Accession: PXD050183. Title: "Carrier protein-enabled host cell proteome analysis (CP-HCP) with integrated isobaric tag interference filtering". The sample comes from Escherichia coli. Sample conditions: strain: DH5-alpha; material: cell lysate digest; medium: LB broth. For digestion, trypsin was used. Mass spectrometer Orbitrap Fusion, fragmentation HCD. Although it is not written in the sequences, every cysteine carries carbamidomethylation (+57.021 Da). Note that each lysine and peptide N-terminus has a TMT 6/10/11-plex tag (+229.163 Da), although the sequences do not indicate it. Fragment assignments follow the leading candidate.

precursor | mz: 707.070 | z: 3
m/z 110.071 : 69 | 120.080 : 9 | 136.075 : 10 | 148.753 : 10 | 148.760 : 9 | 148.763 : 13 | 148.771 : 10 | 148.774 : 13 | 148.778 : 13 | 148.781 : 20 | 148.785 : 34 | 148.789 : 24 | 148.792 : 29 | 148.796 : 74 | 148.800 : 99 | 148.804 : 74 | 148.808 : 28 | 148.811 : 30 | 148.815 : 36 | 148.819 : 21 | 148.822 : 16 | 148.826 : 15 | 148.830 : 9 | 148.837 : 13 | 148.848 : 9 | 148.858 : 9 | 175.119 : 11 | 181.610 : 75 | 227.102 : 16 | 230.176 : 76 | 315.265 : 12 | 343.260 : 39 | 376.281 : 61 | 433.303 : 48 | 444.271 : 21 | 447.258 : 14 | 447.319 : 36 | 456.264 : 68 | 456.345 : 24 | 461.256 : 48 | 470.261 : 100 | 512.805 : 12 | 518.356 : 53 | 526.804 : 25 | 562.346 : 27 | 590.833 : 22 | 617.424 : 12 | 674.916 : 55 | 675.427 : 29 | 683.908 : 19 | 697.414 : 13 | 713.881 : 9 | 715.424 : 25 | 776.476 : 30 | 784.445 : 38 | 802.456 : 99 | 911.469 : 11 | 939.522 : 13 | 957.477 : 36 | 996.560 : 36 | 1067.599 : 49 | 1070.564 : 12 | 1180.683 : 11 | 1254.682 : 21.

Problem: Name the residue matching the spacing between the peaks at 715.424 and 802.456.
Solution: Peak-to-peak difference 87.032; matches serine (S), residue mass 87.032.

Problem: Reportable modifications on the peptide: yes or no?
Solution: No, nothing to report.

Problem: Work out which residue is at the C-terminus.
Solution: That is lysine (K).

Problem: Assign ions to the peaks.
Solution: y1 (376.281), y2 (433.303), y3 (562.346), y4 (675.427), y5 (776.476), y7 (996.560), y8 (1067.599), y9 (1180.683), b2 (444.271), b5 (715.424), b6 (802.456), b7 (939.522), b7²⁺ (470.261), b8²⁺ (526.804), b10²⁺ (590.833), b5-H2O (697.414), b6-H2O (784.445), b7-H2O²⁺ (461.256), b12-H2O²⁺ (713.881), immonium H (110.071), immonium Y (136.075)

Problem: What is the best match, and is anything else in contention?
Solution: VDIGTSHIAGYTLEGK
Match probability: 0.99

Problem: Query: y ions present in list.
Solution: y1, y2, y3, y4, y5, y7, y8 and y9.

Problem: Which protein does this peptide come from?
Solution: Erythronate-4-phosphate dehydrogenase (pdxB, P05459), residues 248 to 263.

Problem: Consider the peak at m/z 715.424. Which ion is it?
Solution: That's b5 at m/z 715.424, in other words the first 5 residues (VDIGT), charge 1+.

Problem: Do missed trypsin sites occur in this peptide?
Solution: No.